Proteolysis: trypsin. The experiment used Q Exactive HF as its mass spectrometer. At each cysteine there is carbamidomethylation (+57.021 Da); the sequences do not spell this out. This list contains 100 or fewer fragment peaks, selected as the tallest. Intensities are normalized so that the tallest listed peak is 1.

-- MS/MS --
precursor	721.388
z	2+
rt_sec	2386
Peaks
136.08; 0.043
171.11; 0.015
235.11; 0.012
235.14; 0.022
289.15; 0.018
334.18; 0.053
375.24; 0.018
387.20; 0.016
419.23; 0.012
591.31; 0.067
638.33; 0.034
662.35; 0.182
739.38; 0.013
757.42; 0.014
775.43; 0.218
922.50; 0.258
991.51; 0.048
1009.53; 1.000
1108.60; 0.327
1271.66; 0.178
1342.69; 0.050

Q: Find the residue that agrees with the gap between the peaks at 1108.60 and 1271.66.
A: The gap equals 163.06 and corresponds to tyrosine (Y), which has a residue mass of 163.06.

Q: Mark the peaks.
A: imm. Y (136.08) | b2 (171.11) | internal AY (235.11) | b3 (334.18) | y3 (375.24) | internal SFLA (419.23) | y5 (591.31) | y6 (662.35) | y7-H2O (757.42) | y7 (775.43) | y8 (922.50) | y9 (1009.53) | y10 (1108.60) | y11 (1271.66) | y12 (1342.69)

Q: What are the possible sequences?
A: VAYVSFLASETVR
Assignment confidence: confident

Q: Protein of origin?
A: Alpha-glucan water dikinase-like N-terminal Ig-like domain-containing protein (PPAR00522_LOCUS14156, A0A7S0V7M8, Polytomella parva), residues 167 to 179.

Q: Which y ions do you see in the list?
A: y3, y5, y6, y7, y8, y9, y10, y11 and y12.